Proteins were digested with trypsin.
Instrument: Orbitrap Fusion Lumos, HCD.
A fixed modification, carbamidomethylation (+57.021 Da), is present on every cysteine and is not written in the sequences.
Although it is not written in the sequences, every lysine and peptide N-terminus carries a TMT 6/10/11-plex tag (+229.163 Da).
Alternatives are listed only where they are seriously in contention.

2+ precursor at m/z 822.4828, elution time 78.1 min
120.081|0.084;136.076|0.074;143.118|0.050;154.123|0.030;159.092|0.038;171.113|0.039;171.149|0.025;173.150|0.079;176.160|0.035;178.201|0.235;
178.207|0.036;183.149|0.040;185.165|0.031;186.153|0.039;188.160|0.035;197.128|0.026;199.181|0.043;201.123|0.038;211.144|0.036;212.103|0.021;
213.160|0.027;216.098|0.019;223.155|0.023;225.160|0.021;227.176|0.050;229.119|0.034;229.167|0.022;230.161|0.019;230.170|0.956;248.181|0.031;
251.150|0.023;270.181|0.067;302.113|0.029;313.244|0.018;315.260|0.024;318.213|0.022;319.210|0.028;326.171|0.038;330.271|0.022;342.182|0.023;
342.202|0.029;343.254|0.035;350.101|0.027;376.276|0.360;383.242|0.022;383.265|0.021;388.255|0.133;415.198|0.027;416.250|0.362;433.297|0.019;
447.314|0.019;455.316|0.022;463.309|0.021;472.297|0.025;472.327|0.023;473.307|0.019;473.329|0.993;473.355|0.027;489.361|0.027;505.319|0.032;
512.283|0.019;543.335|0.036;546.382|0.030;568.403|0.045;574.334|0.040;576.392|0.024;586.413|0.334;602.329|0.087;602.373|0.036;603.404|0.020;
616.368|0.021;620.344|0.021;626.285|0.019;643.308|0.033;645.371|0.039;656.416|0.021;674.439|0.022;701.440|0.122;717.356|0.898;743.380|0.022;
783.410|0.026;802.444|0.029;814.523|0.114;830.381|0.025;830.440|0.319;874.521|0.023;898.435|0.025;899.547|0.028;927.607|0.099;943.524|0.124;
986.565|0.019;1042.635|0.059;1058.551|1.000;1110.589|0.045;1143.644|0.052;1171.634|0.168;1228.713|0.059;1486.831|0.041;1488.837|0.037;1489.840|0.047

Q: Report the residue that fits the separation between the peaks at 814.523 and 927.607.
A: Spacing 113.084 -> leucine or isoleucine (L/I), residue mass 113.084.

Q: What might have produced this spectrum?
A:
1. WWDIIDIPK - confident

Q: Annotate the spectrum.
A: 1058.551 b6; 473.329 y2; 230.170 cleaved tag; 717.356 b3; 416.250 b1; 376.276 y1; 586.413 y3; 830.440 b4; 1171.634 b7; 388.255 a1; 943.524 b5; 701.440 y4; 814.523 y5; 927.607 y6; 602.329 b2; 1042.635 y7; 1228.713 y8; 1143.644 a7; 227.176 internal-II; 568.403 y3-H2O; 199.181 internal-II-CO; 183.149 internal-IP-CO; 574.334 a2; 201.123 internal-DI-CO; 326.171 internal-DIP; 159.092 imm W; 211.144 internal-IP; 229.119 internal-DI; 342.202 internal-DII; 802.444 a4; 302.113 internal-WD; 415.198 internal-WDI; 455.316 y2-H2O

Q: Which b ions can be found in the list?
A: b1, b2, b3, b4, b5, b6 and b7.

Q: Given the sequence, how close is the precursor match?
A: The deviation from the calculated m/z of 822.4817 is +1.3 ppm.

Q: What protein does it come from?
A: Alpha-mannosidase 2 (Man2a1, P27046), residues 221 to 229.